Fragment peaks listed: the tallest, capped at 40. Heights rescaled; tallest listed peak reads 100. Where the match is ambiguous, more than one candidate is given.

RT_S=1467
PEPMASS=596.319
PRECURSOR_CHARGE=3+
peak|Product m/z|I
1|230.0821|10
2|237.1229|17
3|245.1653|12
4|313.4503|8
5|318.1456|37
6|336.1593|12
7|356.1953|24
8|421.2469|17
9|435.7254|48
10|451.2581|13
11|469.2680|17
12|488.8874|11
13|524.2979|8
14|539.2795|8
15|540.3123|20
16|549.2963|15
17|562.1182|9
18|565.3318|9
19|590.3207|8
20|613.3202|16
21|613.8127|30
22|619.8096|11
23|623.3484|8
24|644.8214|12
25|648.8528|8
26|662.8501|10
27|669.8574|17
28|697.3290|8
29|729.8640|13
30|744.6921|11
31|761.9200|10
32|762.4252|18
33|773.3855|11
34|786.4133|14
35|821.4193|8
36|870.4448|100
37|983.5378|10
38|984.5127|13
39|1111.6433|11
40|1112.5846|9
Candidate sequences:
#1 YTAILNQIPSHSTSVR, very high, 99%
Mods: none | Formula: C78H127N23O25 | Matched intensity: 55% | Cleavages seen: 8 of 15 | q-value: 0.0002 | Residues whose order the peaks leave open: Y1-T2, N6-Q7, S10-H11, S12-R16
Marked peaks: 549.2963 [y5+], 773.3855 [y7+], 870.4448 [y8+], 435.7254 [y8++], 983.5378 [y9+], 613.3202 [y11++], 669.8574 [y12++], 761.9200 [y14++], 336.1593 [b3+], 318.1456 [b3-H2O+], 786.4133 [b7-H2O+], 237.1229 [a2+], 590.3207 [precursor-H2O+++], 356.1953 [internal LNQ], 762.4252 [y14++ iso1]

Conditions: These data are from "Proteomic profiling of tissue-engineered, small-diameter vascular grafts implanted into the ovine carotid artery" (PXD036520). The sample was sourced from Ovis aries. Protease for the digest: trypsin. Acquired on timsTOF Pro.